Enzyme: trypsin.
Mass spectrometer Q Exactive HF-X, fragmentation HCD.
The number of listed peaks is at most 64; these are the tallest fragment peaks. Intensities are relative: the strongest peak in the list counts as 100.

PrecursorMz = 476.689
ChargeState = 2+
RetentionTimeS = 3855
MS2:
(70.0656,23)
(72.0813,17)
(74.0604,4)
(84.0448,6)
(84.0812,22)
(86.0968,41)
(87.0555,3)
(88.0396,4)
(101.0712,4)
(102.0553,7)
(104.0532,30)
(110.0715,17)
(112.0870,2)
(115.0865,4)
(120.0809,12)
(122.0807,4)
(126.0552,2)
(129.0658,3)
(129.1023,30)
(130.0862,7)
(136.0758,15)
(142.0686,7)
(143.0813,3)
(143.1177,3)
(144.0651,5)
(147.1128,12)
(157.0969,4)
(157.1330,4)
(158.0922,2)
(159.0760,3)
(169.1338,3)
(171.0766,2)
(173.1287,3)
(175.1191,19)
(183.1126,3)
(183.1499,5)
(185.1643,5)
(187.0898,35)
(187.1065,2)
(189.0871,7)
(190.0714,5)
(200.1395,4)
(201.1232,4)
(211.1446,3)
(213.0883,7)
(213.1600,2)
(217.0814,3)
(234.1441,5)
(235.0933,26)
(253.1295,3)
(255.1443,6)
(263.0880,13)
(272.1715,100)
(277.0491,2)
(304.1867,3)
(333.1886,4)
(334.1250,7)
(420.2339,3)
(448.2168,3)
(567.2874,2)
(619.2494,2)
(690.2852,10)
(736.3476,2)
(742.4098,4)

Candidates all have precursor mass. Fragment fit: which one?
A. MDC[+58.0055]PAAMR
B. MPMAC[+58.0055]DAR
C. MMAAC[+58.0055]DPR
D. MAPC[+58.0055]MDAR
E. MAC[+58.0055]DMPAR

C

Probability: 0.90
Labelled peaks:
m/z 272.1715: y2
m/z 104.0532: imm(M)
m/z 235.0933: a2
m/z 70.0656: imm(P)
m/z 175.1191: y1
m/z 263.0880: b2
m/z 690.2852: y6
m/z 334.1250: b3
m/z 255.1443: y2-NH3
m/z 88.0396: imm(D)
m/z 619.2494: y5
m/z 112.0870: imm(R-NH3)
m/z 158.0922: y1-NH3